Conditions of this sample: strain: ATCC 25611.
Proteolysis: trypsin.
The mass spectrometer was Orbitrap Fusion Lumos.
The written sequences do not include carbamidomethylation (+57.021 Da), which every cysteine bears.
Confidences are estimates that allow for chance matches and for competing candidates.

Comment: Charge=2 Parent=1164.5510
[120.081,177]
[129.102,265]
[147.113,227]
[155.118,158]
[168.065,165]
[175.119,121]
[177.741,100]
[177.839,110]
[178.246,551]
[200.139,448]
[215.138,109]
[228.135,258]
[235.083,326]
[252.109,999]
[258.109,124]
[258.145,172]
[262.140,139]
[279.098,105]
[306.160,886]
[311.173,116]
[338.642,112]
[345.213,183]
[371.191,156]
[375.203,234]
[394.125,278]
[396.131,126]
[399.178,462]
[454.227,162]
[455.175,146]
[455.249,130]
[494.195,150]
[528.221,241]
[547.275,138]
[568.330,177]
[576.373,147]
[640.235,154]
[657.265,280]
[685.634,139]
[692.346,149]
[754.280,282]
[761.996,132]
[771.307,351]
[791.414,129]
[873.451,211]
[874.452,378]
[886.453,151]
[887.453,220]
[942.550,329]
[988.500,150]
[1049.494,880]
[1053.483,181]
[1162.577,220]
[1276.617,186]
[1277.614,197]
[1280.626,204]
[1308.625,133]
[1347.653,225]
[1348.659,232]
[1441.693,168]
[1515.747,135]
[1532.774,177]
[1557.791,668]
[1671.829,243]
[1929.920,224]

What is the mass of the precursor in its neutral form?
Neutral mass: 2327.087 Da; formula: (m/z − 1.00728) × 2.

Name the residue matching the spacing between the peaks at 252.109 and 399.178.
With a residue mass of 147.068, phenylalanine (F) matches the gap of 147.069.

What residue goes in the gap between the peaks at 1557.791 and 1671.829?
The step is 114.038; asparagine (N) has residue mass 114.043 and matches it.

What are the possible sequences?
NHFEENPIANIPTESITDMR
ID confidence: 99%

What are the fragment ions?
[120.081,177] imm. F
[129.102,265] ?
[147.113,227] ?
[155.118,158] ?
[168.065,165] ?
[175.119,121] y1
[177.741,100] ?
[177.839,110] ?
[178.246,551] ?
[200.139,448] internal NI-CO
[215.138,109] internal IT
[228.135,258] internal NI
[235.083,326] b2-NH3
[252.109,999] b2
[258.109,124] ?
[258.145,172] ?
[262.140,139] ?
[279.098,105] ?
[306.160,886] y2
[311.173,116] ?
[338.642,112] ?
[345.213,183] ?
[371.191,156] ?
[375.203,234] ?
[394.125,278] ?
[396.131,126] ?
[399.178,462] b3
[454.227,162] internal ENPI
[455.175,146] ?
[455.249,130] ?
[494.195,150] ?
[528.221,241] b4
[547.275,138] ?
[568.330,177] ?
[576.373,147] ?
[640.235,154] b5-NH3
[657.265,280] b5
[685.634,139] ?
[692.346,149] ?
[754.280,282] b6-NH3
[761.996,132] ?
[771.307,351] b6
[791.414,129] ?
[873.451,211] ?
[874.452,378] ?
[886.453,151] ?
[887.453,220] ?
[942.550,329] ?
[988.500,150] ?
[1049.494,880] y9
[1053.483,181] ?
[1162.577,220] y10
[1276.617,186] y11
[1277.614,197] y11 M+1
[1280.626,204] ?
[1308.625,133] ?
[1347.653,225] y12
[1348.659,232] y12 M+1
[1441.693,168] ?
[1515.747,135] ?
[1532.774,177] ?
[1557.791,668] y14
[1671.829,243] y15
[1929.920,224] y17

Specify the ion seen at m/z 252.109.
The peak at m/z 252.109 belongs to b2, i.e. the first 2 residues (NH), charge 1+.

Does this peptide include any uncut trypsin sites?
There are none.

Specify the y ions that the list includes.
y1, y2, y9, y10, y11, y12, y14, y15 and y17.

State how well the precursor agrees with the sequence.
The mass error is +1.0 ppm, as the calculated m/z is 1164.5499.